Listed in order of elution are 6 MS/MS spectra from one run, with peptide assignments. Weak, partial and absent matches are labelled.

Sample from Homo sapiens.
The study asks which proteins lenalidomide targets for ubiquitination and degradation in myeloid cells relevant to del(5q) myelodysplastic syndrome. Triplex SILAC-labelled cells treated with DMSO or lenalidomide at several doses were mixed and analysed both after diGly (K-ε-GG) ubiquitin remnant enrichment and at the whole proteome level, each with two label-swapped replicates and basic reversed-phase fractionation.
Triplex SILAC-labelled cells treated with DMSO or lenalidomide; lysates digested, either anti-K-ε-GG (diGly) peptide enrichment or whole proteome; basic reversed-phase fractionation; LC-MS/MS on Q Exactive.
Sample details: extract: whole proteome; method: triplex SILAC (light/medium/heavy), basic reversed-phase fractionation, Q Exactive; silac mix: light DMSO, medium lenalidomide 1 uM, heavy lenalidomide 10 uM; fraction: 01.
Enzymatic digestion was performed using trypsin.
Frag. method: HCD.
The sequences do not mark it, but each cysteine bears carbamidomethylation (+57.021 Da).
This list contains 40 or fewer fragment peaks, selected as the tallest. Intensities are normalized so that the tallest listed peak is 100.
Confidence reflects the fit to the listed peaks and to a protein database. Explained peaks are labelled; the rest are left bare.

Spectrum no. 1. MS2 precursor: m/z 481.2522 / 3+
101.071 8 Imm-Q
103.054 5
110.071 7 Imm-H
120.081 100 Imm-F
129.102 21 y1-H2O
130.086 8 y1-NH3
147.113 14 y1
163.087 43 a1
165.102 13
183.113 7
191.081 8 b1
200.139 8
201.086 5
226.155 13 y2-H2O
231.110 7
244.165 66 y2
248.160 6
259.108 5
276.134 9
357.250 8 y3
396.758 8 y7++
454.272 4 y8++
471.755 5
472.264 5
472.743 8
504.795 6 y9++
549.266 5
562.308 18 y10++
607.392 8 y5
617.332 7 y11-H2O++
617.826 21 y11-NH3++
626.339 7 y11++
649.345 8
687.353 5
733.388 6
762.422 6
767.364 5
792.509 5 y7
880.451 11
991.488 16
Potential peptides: {"[Carbamyl]-FQDTDGKHLLPK": "99%"}

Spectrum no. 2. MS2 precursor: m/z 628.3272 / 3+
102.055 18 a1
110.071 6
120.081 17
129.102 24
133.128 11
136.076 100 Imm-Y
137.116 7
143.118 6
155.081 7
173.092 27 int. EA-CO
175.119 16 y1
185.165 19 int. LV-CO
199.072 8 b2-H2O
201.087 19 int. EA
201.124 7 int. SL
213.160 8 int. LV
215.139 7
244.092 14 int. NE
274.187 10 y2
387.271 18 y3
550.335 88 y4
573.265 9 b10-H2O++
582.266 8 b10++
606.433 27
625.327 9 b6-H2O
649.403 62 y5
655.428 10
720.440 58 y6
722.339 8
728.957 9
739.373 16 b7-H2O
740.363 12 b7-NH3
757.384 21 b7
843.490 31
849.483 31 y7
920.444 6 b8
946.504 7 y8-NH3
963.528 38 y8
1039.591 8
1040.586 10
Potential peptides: {"ESLKANNYNEAVYLVR": "99%"}

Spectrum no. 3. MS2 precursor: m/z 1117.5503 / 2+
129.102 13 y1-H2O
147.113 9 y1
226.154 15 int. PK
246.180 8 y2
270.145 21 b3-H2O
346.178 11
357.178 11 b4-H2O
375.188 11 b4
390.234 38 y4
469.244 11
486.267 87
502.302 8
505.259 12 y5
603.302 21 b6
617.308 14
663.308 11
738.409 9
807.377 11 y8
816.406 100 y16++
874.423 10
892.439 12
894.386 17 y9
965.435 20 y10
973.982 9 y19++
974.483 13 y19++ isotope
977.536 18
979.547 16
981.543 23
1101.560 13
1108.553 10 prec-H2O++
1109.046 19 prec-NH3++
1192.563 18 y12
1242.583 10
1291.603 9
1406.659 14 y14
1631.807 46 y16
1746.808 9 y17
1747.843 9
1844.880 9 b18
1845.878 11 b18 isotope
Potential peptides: {"STVSLDPKDVNLASCAADGSVK": "99%"}

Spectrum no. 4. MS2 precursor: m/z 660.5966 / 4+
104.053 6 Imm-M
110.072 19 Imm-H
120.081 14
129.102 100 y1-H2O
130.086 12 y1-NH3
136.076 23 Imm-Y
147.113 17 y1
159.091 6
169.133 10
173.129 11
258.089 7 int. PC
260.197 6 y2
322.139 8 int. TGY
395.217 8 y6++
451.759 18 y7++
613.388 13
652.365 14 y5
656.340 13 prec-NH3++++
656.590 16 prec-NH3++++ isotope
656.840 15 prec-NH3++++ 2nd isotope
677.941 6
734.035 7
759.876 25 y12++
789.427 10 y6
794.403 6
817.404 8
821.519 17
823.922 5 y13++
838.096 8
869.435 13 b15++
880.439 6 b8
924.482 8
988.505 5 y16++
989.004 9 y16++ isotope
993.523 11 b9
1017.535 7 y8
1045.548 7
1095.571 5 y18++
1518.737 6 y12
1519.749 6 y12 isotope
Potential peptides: {"KTGYTLESLKPCLMDLHQTYLK": "99%"}

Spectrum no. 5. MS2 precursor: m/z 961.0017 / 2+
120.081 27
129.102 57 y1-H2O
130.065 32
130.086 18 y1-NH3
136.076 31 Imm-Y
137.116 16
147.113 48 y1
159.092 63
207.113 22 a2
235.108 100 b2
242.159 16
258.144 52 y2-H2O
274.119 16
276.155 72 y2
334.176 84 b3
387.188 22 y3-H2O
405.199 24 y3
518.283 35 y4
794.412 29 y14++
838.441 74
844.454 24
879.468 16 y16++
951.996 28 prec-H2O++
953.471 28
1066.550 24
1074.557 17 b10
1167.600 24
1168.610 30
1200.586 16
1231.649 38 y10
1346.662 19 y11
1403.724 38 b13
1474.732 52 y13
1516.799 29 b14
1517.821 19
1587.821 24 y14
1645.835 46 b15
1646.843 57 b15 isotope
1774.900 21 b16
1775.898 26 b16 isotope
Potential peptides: {"YAVIGADLRDLSELEEK": "99%"}

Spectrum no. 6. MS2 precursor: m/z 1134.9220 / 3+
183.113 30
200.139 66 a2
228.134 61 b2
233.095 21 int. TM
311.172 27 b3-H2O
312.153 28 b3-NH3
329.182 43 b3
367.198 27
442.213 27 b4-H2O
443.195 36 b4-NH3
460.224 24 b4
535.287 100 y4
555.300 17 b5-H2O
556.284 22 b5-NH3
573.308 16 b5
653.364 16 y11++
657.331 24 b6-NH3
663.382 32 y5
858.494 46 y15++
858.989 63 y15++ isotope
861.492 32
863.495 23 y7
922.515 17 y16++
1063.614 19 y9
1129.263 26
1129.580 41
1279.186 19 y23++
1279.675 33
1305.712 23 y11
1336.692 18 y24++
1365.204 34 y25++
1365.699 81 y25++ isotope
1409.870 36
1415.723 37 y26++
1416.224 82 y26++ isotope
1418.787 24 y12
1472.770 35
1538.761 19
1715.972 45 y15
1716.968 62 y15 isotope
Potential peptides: {"QVTMLTGN[Deamidated]GGGWNIEQPSILNQSLSLKPYQK": "80%", "QVTMLTGNGGGWN[Deamidated]IEQPSILNQSLSLKPYQK": "20%"}